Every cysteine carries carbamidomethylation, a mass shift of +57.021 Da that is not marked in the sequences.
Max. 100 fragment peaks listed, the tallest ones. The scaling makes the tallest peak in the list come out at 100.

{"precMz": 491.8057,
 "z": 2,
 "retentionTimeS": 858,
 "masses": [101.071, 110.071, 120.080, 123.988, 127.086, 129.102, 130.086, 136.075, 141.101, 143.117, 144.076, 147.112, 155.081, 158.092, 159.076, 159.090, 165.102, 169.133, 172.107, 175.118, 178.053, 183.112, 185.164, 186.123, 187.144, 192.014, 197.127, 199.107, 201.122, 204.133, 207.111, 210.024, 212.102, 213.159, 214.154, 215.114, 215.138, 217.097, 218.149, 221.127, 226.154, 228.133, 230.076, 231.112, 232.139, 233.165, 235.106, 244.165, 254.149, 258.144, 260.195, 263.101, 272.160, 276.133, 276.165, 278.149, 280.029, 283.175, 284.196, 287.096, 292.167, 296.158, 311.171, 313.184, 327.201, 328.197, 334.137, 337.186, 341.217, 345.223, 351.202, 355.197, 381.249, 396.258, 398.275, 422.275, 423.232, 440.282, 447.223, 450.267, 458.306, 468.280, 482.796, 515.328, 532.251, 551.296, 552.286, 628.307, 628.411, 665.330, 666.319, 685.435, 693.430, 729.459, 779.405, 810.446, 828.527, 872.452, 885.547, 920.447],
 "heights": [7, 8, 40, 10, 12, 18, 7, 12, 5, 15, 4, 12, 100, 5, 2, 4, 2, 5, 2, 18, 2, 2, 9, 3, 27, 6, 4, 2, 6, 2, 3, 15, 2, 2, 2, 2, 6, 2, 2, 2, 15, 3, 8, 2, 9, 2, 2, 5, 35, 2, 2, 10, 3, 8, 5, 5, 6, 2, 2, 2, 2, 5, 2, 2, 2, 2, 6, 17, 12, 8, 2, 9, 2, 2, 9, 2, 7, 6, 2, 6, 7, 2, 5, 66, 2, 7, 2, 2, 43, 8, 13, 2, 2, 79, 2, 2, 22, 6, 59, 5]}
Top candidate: PGVTLGLIGR
Estimated probability: 0.99
Elemental formula: C44H79N13O12
Calculated monoisotopic mass: 981.5971 Da
Precursor mass error: -0.3 ppm
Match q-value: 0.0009
Order taken from the database: none
Identified fragments:
a2 127.086
b2 155.081
y1-17 158.092
y1 175.118
int(VT-18) 183.112
int(TL-28) 187.144
int(TL-18) 197.127
int(VT) 201.122
y2-17 215.114
int(TL) 215.138
a3 226.154
y2 232.139
b3 254.149
int(GVT) 258.144
int(TLG) 272.160
int(LGL) 284.196
a4 327.201
y3-17 328.197
b4-18 337.186
int(GLIG) 341.217
y3 345.223
b4 355.197
a5 440.282
b5-18 450.267
y4 458.306
b5 468.280
parent-18^2 482.796
y5 515.328
y6 628.411
y7 729.459
y8 828.527
y9 885.547

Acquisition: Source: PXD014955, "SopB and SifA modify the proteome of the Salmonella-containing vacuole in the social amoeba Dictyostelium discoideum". Organisms in this study: Dictyostelium discoideum and Salmonella enterica subsp. enterica serovar Typhimurium str. 14028S. Conditions of this sample: fraction: gel slice 7. The peptides come from proteins digested with trypsin. Tandem mass spectra were obtained on Q Exactive by means of HCD fragmentation.